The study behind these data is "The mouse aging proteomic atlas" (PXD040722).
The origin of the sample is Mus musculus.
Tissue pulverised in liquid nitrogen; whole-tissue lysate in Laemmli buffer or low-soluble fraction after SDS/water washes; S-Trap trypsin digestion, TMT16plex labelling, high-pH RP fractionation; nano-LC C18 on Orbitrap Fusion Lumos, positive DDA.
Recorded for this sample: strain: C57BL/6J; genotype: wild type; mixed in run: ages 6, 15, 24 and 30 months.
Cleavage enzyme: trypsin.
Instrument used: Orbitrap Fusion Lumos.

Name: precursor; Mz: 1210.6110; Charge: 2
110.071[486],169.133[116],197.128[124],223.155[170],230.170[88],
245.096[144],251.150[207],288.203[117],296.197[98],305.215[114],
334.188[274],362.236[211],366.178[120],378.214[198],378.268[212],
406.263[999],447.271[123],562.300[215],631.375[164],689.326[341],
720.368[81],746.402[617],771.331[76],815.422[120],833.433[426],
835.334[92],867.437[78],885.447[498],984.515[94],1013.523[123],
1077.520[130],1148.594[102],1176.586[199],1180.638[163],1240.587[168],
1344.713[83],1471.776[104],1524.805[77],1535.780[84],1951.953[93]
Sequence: (+304.21)-TPQDSPM(+15.99)YPVVPVHLDGTF
ID confidence: 99%
Modified residues: a TMTpro tag on the N-terminus and oxidation on M7
Matched intensity: 85%
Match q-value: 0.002
Order not shown by the fragments: P2-Q3, P6-M7, P9-V10, P12-V13, H14-F19
Peak identities: imm(H) 110.071 | internal PV-CO 169.133 | internal PV 197.128 | internal HL-CO 223.155 | internal PM(+15.99) 245.096 | internal HL 251.150 | internal PVV 296.197 | cleaved tag 305.215 | internal PVH 334.188 | internal HLD 366.178 | a1 378.268 | b1 406.263 | internal PVHL 447.271 | internal PVHLD 562.300 | b3 631.375 | y6 689.326 | b4 746.402 | b5-H2O 815.422 | b5 833.433 | y8-H2O 867.437 | y8 885.447 | y9 984.515 | b7-CH4SO 1013.523 | b7 1077.520 | b8-CH4SO 1176.586 | y11 1180.638 | b8 1240.587 | b11-CH4SO 1471.776 | b11 1535.780